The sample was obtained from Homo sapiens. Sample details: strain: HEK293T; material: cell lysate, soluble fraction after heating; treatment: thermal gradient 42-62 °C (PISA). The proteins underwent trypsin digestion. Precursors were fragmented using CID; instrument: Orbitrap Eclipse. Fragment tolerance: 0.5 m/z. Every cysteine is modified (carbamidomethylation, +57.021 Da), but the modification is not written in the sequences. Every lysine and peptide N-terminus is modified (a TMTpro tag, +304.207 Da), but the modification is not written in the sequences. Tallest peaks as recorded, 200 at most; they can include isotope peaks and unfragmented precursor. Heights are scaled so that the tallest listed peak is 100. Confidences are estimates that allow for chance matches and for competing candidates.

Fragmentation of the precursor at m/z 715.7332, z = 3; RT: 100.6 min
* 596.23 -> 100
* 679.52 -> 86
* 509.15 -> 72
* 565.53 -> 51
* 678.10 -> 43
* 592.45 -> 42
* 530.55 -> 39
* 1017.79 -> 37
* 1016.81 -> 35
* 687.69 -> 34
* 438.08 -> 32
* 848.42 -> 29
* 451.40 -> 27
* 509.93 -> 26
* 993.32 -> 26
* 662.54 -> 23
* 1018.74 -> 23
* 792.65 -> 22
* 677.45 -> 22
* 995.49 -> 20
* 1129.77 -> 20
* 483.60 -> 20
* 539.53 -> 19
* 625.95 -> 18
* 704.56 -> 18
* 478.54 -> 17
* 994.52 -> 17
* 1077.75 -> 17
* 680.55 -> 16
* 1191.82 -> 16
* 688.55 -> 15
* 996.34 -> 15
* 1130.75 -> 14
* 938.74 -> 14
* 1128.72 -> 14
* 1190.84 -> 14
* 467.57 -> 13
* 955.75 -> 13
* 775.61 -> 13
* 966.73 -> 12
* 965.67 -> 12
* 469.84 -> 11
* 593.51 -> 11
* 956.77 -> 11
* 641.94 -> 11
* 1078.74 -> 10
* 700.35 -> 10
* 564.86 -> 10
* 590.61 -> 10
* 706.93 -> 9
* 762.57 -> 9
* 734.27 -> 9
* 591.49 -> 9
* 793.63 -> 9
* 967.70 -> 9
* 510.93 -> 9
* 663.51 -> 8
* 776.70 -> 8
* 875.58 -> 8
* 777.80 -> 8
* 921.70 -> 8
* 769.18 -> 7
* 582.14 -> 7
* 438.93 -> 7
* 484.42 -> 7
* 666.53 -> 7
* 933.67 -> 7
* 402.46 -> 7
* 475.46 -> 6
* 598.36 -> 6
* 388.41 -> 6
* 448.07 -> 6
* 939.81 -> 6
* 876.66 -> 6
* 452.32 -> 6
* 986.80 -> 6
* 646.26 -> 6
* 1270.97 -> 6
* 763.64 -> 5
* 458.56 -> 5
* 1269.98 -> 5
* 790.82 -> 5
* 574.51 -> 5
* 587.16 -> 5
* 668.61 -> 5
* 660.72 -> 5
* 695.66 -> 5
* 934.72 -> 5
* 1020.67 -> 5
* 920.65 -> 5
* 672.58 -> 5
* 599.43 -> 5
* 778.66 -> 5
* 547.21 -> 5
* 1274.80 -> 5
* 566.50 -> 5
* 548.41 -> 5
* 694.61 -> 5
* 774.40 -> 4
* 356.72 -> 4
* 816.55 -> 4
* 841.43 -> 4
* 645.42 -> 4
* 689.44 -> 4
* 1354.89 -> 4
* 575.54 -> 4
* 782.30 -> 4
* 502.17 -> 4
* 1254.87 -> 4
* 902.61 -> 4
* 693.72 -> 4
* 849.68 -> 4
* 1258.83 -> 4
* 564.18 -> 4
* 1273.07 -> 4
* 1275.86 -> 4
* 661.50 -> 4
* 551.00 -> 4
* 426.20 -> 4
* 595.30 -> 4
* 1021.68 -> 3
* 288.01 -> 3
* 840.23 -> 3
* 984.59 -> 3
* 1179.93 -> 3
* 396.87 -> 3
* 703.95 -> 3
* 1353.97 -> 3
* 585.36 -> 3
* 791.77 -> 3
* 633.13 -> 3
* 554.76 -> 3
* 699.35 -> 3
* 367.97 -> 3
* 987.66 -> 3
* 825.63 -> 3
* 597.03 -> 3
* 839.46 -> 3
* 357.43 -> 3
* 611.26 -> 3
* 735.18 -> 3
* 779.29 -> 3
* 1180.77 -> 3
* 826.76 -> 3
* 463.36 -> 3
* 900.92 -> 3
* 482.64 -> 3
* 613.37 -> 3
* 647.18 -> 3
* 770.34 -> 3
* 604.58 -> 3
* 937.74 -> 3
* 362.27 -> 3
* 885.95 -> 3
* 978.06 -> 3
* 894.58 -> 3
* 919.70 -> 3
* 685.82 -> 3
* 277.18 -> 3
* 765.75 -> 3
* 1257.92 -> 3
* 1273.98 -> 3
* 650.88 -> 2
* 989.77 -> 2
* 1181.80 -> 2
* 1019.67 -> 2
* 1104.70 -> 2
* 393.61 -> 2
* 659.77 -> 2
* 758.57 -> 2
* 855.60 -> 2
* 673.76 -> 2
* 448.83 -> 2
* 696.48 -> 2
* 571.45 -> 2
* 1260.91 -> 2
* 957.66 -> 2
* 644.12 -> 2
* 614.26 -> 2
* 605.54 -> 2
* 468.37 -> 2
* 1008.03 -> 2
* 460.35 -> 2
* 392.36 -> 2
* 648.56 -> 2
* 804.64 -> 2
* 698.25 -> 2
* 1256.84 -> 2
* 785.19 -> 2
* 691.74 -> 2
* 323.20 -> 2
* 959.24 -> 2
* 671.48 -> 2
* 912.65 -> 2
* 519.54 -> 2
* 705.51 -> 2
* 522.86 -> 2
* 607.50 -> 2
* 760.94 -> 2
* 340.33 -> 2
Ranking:
  GTEPPFSGIYLNNK, probability 99%
PTMs: only the fixed ones
Error: +0.7 ppm
Share of listed intensity explained: 31%
Bond coverage: 11 of 13
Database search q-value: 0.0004
Protein: Methionine-R-sulfoxide reductase B2, mitochondrial (MSRB2, Q9Y3D2)
Residues: 70-83
Peak labels:
y1+ 451.40
y2+ 565.53
y3+ 679.52
y4+ 792.65
y5+ 955.75
y5++ 478.54
b1+ 362.27
b2+ 463.36
b3+ 592.45
b6+ 933.67
b7+ 1020.67
b8+ 1077.75
b8++ 539.53
b9+ 1190.84
b9++ 596.23
b10++ 677.45
b11++ 734.27
y4-NH3+ 775.61
b8-H2O++ 530.55
y1+ M+1 452.32
y2+ M+1 566.50
b3+ M+1 593.51
y4-NH3+ M+1 776.70
y4+ M+1 793.63
b6+ M+1 934.72
b7+ M+1 1021.68
b8+ M+1 1078.74